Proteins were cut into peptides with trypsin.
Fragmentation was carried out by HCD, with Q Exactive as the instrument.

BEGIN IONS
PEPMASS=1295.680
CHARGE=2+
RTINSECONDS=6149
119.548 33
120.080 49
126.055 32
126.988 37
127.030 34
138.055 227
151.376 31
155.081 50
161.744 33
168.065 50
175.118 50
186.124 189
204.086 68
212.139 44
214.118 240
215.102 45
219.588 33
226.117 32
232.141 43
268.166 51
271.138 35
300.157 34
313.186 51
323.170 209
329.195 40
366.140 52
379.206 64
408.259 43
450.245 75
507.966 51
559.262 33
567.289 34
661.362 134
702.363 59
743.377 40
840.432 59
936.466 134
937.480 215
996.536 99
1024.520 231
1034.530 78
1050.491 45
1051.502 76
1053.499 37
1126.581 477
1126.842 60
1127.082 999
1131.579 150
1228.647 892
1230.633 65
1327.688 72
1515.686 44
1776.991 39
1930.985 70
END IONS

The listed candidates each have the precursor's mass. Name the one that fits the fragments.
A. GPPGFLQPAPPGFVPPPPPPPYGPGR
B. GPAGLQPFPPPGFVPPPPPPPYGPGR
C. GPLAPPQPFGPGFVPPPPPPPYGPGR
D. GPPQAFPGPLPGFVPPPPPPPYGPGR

Answer: C
Matches (b and y ions) = 10 for A, 11 for B, 13 for C and 10 for D.

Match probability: 0.99
Peak labels: 1127.08: y22(2+) iso1 | 1228.65: y12 | 1126.58: y22(2+) | 937.48: y9 | 323.17: internal-PPQ | 1131.58: y11 | 661.36: b7 | 1034.53: y10 | 840.43: y8 | 268.17: b3 | 175.12: y1 | 155.08: b2 | 120.08: imm(F) | 232.14: y2 | 743.38: y7 | 329.20: y3 | 567.29: internal-PPQPF